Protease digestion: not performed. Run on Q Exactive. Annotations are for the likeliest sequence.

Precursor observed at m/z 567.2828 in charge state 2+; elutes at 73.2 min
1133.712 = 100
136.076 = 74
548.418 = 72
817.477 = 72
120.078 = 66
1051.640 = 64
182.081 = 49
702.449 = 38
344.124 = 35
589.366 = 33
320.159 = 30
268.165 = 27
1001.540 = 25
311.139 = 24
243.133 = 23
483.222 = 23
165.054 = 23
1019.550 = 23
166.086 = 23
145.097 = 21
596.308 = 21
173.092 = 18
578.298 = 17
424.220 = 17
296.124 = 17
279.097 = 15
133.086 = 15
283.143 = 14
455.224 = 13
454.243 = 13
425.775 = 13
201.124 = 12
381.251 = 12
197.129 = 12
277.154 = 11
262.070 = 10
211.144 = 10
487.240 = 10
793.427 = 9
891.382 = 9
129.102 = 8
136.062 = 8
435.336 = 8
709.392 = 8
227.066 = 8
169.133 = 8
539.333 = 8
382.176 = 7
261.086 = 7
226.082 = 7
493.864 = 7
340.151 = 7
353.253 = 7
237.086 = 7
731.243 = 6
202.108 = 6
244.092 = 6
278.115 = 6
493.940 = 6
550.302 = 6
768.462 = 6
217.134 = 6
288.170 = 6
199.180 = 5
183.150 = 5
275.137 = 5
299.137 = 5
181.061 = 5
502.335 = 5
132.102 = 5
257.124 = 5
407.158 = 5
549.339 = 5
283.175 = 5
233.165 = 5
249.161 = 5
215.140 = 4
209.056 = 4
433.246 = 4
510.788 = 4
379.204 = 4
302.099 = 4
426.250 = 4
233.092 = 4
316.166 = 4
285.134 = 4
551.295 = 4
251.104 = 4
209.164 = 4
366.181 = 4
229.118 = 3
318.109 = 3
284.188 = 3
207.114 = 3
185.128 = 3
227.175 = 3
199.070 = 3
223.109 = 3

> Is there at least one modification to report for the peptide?
Nope.

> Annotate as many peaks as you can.
y1 182.081, y2 296.124, b2 173.092, b3 320.159, b4 483.222, b5 596.308, b6 709.392, y2-H2O 278.115, y2-NH3 279.097, y3-H2O 407.158, b5-H2O 578.298, a2 145.097, int AFY 382.176, int FYL 424.220, Y immonium 136.076

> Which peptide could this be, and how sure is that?
TAFYLIENY 99%

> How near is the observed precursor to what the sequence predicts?
The calculated m/z is 567.2793, so the error is +6.1 ppm.

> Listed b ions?
b2, b3, b4, b5 and b6.

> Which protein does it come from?
Huntingtin (HTT, P42858), residues 2835 to 2843.

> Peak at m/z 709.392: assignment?
The ion at m/z 709.392 is b6, corresponding to the first 6 residues (TAFYLI), charge 1+.